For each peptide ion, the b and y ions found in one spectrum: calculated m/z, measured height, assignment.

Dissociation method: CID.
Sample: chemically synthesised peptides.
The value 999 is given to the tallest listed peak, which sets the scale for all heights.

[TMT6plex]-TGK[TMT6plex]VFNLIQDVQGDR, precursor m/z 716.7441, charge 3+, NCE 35
331.218 20 b_1
347.167 20 y_3
373.252 40 b_3++
409.194 50 y_7++
422.786 100 b_4++
475.226 40 y_4
496.321 90 b_5++
553.342 220 b_6++
574.294 450 y_5
609.884 250 b_7++
652.833 40 y_11++
666.426 230 b_8++
689.321 120 y_6
702.367 130 y_12++
730.456 80 b_9++
745.497 10 b_3
787.969 999 b_10++
817.380 110 y_7
837.503 140 b_11++
844.566 10 b_4
901.532 50 b_12++
909.507 80 y_14++
930.464 150 y_8
987.557 490 b_14++
991.634 10 b_5
1043.548 40 y_9
1105.677 20 b_6
1157.591 40 y_10
1218.761 20 b_7
1304.659 40 y_11
1331.845 20 b_8
1403.728 10 y_12

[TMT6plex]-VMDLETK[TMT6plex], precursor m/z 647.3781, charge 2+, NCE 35
329.239 190 b_1
376.276 100 y_1
460.279 120 b_2
477.323 340 y_2
575.306 999 b_3
606.366 130 y_3
688.390 110 b_4
719.450 929 y_4
817.433 280 b_5
834.477 190 y_5
918.480 70 b_6
965.518 400 y_6

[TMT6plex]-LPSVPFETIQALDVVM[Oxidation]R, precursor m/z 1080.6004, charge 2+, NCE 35
343.254 333 b_1
520.291 133 y_4
527.339 133 b_3
626.407 533 b_4
909.477 266 y_16++
947.498 67 y_8
999.571 133 b_7
1161.630 133 y_10
1213.703 67 b_9
1341.762 67 b_10
1412.799 67 b_11
1525.883 67 b_12
1534.793 999 y_13
1640.910 466 b_13
1817.947 866 y_16

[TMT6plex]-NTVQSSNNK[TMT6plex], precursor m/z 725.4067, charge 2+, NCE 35
344.213 250 b_1
376.276 416 y_1
389.716 28 y_5++
445.261 555 b_2
490.319 194 y_2
503.280 55 y_7++
544.329 444 b_3
553.804 83 y_8++
604.362 333 y_3
672.388 999 b_4
691.394 500 y_4
759.420 111 b_5
778.426 833 y_5
846.452 83 b_6
906.484 638 y_6
960.495 278 b_7
1005.553 444 y_7
1074.538 194 b_8
1106.600 333 y_8

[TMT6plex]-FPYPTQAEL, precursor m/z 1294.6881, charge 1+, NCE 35
377.239 70 b_1
460.240 10 y_4
474.291 40 b_2
561.288 10 y_5
637.355 559 b_3
658.341 579 y_6
734.407 20 b_4
821.404 50 y_7
835.455 140 b_5
918.457 999 y_8
963.514 380 b_6
1034.551 380 b_7
1163.593 719 b_8

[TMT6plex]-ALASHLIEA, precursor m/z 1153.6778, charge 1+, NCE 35
414.291 70 b_2
485.328 140 b_3
572.361 200 b_4
582.325 20 y_5
669.357 20 y_6
709.419 559 b_5
740.394 30 y_7
822.503 989 b_6
853.478 80 y_8
935.588 999 b_7
1064.630 959 b_8

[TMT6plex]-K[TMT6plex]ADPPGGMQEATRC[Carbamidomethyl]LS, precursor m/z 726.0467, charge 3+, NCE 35
294.218 10 b_1++
329.736 10 b_2++
387.250 999 b_3++
512.813 10 b_6++
653.798 20 y_12++
702.324 90 y_13++
707.350 30 y_6
773.492 70 b_3
1209.535 20 y_11
1403.641 280 y_13

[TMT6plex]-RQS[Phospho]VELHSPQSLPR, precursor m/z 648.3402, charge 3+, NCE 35
257.669 20 b_2++
272.172 80 y_2
341.168 20 b_3++
349.203 40 y_6++
385.256 30 y_3
386.271 50 b_1
390.702 10 b_4++
392.719 70 y_7++
455.223 579 b_5++
461.249 120 y_8++
472.288 130 y_4
511.765 200 b_6++
514.330 50 b_2
517.791 240 y_9++
580.295 410 b_7++
582.312 70 y_10++
600.346 150 y_5
623.811 200 b_8++
631.846 140 y_11++
672.337 20 b_9++
681.328 20 b_3
697.399 999 y_6
715.345 10 y_12++
736.366 40 b_10++
779.375 40 y_13++
780.397 40 b_4
784.431 669 y_7
836.424 60 b_12++
884.951 50 b_13++
909.439 100 b_5
921.490 400 y_8
1022.523 80 b_6
1034.574 160 y_9
1163.617 60 y_10
1262.685 20 y_11

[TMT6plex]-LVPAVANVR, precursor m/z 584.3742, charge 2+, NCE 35
175.119 30 y_1
230.137 180 y_4++
274.187 10 y_2
315.190 110 y_6++
343.254 430 b_1
442.323 559 b_2
459.267 20 y_4
558.336 20 y_5
610.413 120 b_4
629.373 20 y_6
709.481 160 b_5
726.426 999 y_7
780.518 90 b_6
825.494 330 y_8
894.561 100 b_7
993.629 60 b_8

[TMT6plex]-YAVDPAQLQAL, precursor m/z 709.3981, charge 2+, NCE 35
331.198 20 y_3
444.282 30 y_4
563.339 60 b_3
572.340 20 y_5
643.377 999 y_6
678.366 130 b_4
740.430 50 y_7
846.456 40 b_6
855.457 40 y_8
974.514 130 b_7
1087.599 70 b_8

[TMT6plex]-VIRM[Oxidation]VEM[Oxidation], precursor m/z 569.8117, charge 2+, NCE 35
166.053 80 y_1
295.096 110 y_2
329.239 180 b_1
349.154 10 y_5++
373.233 70 b_4++
394.164 50 y_3
405.696 130 y_6++
422.767 40 b_5++
442.323 210 b_2
487.289 999 b_6++
541.200 120 y_4
598.424 110 b_3
697.301 110 y_5
745.459 30 b_4
810.385 190 y_6
844.528 160 b_5
973.570 210 b_6

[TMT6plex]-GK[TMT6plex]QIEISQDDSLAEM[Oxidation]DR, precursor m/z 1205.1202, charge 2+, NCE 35
837.377 333 y_7
952.404 250 y_8
1014.635 250 b_5
1118.064 166 b_16++
1127.719 250 b_6
1195.490 83 y_10
1395.606 83 y_12
1457.836 500 b_9
1572.863 999 b_10

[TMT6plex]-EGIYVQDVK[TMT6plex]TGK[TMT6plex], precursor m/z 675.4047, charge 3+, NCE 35
359.213 58 b_1
376.276 23 y_1
416.234 46 b_2
433.297 70 y_2
446.305 58 y_4++
495.839 999 y_5++
529.318 81 b_3
534.345 105 y_3
553.353 58 y_6++
617.382 81 y_7++
666.916 116 y_8++
692.382 70 b_4
745.935 128 b_9++
748.448 174 y_9++
791.450 58 b_5
796.458 58 b_10++
833.501 232 y_11++
891.603 35 y_4
919.509 23 b_6
990.671 12 y_5
1034.536 290 b_7
1133.604 23 b_8

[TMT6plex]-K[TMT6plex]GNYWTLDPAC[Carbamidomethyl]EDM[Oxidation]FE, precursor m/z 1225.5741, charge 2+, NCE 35
587.428 20 b_1
718.901 220 b_8++
758.492 30 b_3
802.945 50 b_10++
846.264 20 y_6
882.961 10 b_11++
921.556 40 b_4
947.482 50 b_12++
1004.996 150 b_13++
1014.354 360 y_8
1078.513 60 b_14++
1107.635 80 b_5
1129.381 50 y_9
1152.047 80 b_15++
1208.683 40 b_6
1321.767 120 b_7
1436.794 999 b_8
1604.884 40 b_10